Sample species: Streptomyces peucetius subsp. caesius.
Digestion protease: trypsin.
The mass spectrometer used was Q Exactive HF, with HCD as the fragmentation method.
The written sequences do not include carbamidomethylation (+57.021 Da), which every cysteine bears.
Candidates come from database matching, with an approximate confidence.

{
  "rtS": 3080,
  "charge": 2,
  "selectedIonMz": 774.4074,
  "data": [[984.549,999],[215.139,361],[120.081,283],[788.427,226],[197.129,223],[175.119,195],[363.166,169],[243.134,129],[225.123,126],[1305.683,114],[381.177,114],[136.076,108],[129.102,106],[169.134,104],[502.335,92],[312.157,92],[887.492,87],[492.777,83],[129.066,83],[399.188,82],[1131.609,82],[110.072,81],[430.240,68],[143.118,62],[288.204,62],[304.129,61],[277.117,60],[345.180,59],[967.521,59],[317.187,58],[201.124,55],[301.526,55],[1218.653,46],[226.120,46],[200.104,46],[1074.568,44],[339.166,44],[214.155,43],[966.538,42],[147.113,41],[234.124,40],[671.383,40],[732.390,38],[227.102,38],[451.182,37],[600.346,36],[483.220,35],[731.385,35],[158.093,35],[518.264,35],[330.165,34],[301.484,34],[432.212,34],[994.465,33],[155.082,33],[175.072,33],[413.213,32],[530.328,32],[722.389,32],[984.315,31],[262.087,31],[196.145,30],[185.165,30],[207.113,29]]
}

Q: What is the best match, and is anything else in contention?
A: EISSFPVGNDITLR
How sure: 0.99

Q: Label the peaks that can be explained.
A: 175.12 is y1, 288.20 is y2, 502.34 is y4, 788.43 is y7, 887.49 is y8, 984.55 is y9, 492.78 is y9++, 1131.61 is y10, 1218.65 is y11, 1305.68 is y12, 243.13 is b2, 330.17 is b3, 158.09 is y1-NH3, 966.54 is y9-H2O, 967.52 is y9-NH3, 225.12 is b2-H2O, 312.16 is b3-H2O, 399.19 is b4-H2O, 215.14 is a2, 169.13 is int. PV-CO, 175.07 is int. SS, 197.13 is int. PV, 201.12 is int. IS, 483.22 is int. PVGND, 120.08 is immonium F

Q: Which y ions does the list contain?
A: y1, y2, y4, y7, y8, y9, y10, y11 and y12.

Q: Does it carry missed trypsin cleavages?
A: Count: 0.